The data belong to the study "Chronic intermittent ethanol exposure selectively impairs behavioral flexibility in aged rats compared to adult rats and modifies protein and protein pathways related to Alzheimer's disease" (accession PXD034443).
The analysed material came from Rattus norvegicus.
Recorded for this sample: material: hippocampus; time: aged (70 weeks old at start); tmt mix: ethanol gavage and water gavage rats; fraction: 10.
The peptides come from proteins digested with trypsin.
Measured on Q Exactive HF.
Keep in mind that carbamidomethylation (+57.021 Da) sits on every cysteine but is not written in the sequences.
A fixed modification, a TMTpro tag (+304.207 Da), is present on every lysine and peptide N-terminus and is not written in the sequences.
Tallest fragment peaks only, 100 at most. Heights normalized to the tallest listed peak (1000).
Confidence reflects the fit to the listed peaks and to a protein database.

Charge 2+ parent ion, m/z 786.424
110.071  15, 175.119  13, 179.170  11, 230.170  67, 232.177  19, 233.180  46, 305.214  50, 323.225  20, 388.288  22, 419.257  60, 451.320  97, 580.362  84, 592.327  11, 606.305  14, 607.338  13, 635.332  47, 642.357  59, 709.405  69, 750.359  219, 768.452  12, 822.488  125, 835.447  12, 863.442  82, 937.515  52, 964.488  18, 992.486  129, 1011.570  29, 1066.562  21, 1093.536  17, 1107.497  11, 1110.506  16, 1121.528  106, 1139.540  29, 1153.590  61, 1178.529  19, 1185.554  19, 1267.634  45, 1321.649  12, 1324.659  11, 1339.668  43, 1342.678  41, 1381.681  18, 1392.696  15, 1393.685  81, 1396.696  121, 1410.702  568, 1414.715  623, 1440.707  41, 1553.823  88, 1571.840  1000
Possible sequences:
- NSEDLEEK [near certain]
Elemental formula: C54[13C]14H112N12[15N]4O25; Theoretical neutral mass: 1570.8336 Da; Backbone bonds with an ion: 7 of 7; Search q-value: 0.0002
Fragment assignments: precursor at 1571.840 | b(4) at 750.359 | b(6) at 992.486 | y(4) at 822.488 | b(7) at 1121.528 | y(1) at 451.320 | y(2) at 580.362 | b(5) at 863.442 | y(3) at 709.405 | y(7) at 1153.590 | b(1) at 419.257 | y(5) at 937.515 | cleaved tag at 305.214 | b(3) at 635.332 | y(6) at 1066.562 | a(6) at 964.488 | a(7) at 1093.536 | a(3) at 607.338 | a(5) at 835.447